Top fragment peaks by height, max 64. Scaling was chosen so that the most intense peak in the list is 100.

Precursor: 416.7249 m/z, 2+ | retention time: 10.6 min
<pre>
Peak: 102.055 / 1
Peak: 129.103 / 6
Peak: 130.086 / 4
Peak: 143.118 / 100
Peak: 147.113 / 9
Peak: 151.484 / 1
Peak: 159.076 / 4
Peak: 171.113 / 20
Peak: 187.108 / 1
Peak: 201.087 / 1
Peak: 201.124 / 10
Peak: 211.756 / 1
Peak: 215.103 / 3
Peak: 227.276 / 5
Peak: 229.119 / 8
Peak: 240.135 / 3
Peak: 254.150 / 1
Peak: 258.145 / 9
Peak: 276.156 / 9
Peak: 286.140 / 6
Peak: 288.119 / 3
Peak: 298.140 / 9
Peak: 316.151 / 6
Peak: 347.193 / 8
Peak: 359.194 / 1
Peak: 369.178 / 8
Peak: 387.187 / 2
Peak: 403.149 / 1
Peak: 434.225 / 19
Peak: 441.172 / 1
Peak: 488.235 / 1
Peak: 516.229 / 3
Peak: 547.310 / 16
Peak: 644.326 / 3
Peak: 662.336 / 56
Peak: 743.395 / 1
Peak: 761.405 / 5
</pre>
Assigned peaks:
mz,ion
147.113,y1
276.156,y2
347.193,y3
434.225,y4
547.310,y5
662.336,y6
761.405,y7
171.113,b2
286.140,b3
129.103,y1-18
130.086,y1-17
644.326,y6-18
743.395,y7-18
143.118,a2
258.145,a3
159.076,internal SA
187.108,internal VD-28
201.087,internal AE
201.124,internal LS
215.103,internal VD
229.119,internal DL
288.119,internal SAE
298.140,internal DLS-18
316.151,internal DLS
387.187,internal DLSA
102.055,E immonium
Best match: AVDLSAEK - firm
PTMs: none | Monoisotopic mass: 831.4338 Da | Mass error: +1.7 ppm | Matched intensity: 92% | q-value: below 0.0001 | Observed mass: 831.435 Da | Residues whose order the peaks leave open: none

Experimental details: Proteins were proteolysed with trypsin. The experiment used HCD for fragmentation.